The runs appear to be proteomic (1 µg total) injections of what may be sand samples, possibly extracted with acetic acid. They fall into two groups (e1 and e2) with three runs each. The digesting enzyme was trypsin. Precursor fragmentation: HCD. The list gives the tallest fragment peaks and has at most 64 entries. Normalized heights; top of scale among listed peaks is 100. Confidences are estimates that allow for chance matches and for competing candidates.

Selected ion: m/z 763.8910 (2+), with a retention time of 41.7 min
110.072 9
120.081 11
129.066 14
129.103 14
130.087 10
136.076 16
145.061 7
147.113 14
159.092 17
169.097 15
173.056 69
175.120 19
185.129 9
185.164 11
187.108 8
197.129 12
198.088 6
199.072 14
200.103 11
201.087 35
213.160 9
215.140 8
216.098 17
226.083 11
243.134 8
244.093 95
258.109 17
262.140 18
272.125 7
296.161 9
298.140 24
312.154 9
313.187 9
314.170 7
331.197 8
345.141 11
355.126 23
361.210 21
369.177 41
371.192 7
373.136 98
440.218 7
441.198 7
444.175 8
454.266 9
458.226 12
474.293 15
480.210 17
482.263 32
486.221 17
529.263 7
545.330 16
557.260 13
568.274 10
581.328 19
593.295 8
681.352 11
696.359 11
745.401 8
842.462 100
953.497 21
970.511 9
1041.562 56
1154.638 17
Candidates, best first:
1) DGAEIAQPAEAIVDK: confident
Modified residues: none; Elemental formula: C65H107N17O25; Monoisotopic mass: 1525.7624 Da; Matched intensity: 81%; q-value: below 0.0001; Order not shown by the fragments: D1-G2, P8-E10
Labelled peaks: 147.113 y1+, 262.140 y2+, 361.210 y3+, 474.293 y4+, 545.330 y5+, 842.462 y8+, 1041.562 y10+, 1154.638 y11+, 173.056 b2+, 244.093 b3+, 373.136 b4+, 486.221 b5+, 557.260 b6+, 129.103 y1-H2O+, 130.087 y1-NH3+, 953.497 y9-NH3+, 226.083 b3-H2O+, 355.126 b4-H2O+, 145.061 a2+, 216.098 a3+, 345.141 a4+, 458.226 a5+, 529.263 a6+, 129.066 internal GA, 169.097 internal PA, 185.129 internal IA, 185.164 internal IV-CO, 200.103 internal AQ, 201.087 internal AE, 213.160 internal IV, 215.140 internal EI-CO, 243.134 internal EI, 258.109 internal GAE, 272.125 internal AEA, 296.161 internal AEI-H2O, 298.140 internal PAE, 313.187 internal IAQ, 314.170 internal AEI, 369.177 internal PAEA, 371.192 internal GAEI, 482.263 internal PAEAI, 581.328 internal PAEAIV